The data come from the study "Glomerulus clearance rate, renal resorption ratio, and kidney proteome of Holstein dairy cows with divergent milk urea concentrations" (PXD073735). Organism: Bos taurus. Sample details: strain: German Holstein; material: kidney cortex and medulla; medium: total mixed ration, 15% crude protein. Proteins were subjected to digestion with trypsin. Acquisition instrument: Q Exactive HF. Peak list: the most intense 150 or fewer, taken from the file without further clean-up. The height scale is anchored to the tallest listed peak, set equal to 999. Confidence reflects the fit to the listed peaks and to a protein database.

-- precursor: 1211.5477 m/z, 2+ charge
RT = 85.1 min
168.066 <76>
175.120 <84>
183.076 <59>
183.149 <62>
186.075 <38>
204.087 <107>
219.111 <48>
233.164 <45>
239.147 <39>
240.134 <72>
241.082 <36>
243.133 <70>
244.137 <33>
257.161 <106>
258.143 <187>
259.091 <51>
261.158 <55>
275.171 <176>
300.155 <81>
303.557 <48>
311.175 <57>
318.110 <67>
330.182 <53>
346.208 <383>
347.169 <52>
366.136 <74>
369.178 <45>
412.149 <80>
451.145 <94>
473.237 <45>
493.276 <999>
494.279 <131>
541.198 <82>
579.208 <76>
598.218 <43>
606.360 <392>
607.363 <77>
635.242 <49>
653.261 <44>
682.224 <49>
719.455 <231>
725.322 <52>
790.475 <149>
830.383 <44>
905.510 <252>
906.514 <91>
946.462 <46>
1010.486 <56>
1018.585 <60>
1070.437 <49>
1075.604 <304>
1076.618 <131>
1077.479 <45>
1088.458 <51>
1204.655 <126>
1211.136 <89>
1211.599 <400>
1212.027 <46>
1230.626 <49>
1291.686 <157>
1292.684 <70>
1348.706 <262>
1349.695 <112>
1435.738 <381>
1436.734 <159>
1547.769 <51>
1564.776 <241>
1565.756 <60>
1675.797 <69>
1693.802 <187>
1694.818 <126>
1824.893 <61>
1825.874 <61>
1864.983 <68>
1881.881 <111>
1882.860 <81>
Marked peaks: internal FA (219.111); internal IF-CO (233.164); internal EE-H2O (241.082); internal LE (243.133); y2-H2O+ (257.161); y2-NH3+ (258.143); internal EE (259.091); internal IF (261.158); y2+ (275.171); internal LEG (300.155); internal EGM (318.110); y3+ (346.208); internal FAQ (347.169); b3+ (412.149); internal C[Trioxidation]LEG (451.145); y4+ (493.276); y4+ isotope (494.279); b4+ (541.198); b5+ (598.218); y5+ (606.360); y5+ isotope (607.363); y6+ (719.455); y7+ (790.475); y8+ (905.510); y8+ isotope (906.514); y9+ (1018.585); y10+ (1075.604); y11+ (1204.655); y12+ (1291.686); y12+ isotope (1292.684); y13+ (1348.706); y14+ (1435.738); y14+ isotope (1436.734); y15-NH3+ (1547.769); y15+ (1564.776); y16-H2O+ (1675.797); y16+ (1693.802); y16+ isotope (1694.818); y17+ (1824.893); y18+ (1881.881)
Sequence: FC[Trioxidation]LEGMEESGSEGLDALIFAQK
How sure: 85%
Not ruled out: other (prob. 15%)
Elemental formula: C103H160N24O39S2
Calculated mass: 2421.0716 Da
Error: +3.8 ppm
Share of listed intensity explained: 71%
Bond coverage: 18 of 21
Protein's organism: Bos taurus
Precursor neutral mass: 2421.081 Da